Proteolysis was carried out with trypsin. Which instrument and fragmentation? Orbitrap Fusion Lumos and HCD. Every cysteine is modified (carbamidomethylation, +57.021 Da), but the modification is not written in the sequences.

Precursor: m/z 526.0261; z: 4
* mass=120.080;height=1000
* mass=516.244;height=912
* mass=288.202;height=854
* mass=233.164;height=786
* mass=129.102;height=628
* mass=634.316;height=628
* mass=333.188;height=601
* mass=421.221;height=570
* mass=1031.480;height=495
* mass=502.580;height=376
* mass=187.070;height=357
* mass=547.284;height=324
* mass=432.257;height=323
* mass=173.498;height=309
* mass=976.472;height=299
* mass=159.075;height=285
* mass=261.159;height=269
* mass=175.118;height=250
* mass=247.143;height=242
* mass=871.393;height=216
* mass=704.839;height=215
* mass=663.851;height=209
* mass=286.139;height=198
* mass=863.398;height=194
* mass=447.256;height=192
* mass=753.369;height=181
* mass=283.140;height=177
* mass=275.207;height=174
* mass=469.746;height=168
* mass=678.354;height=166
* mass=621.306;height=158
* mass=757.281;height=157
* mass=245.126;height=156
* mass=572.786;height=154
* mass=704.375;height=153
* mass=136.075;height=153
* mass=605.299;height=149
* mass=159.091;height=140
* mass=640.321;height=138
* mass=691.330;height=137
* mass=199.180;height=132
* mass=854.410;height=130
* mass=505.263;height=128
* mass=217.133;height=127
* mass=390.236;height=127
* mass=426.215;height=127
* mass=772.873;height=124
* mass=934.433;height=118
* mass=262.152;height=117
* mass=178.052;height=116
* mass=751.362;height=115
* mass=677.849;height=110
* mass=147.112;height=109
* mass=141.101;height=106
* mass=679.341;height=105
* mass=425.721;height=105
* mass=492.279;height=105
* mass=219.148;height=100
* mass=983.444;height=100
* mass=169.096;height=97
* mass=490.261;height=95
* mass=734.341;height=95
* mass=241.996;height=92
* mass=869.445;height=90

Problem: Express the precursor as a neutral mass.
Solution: With 1.00728 as the proton mass, (m/z − 1.00728) × 4 = 2100.075 Da.

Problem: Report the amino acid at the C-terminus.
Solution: It is arginine (R).

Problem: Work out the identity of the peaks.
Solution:
120.080: imm. F
136.075: imm. Y
175.118: y(1)+
245.126: y(2)-NH3+
262.152: y(2)+
286.139: internal-DVA
333.188: y(3)+
426.215: b(7)-H2O++
432.257: y(4)+
490.261: b(8)-H2O++
492.279: b(4)+
547.284: y(5)+
621.306: b(10)++
634.316: y(6)+
677.849: b(11)++
678.354: b(11)++ 13C
869.445: b(7)+

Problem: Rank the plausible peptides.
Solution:
* KYSIFTEKDEILSDVASR (confident, 99%)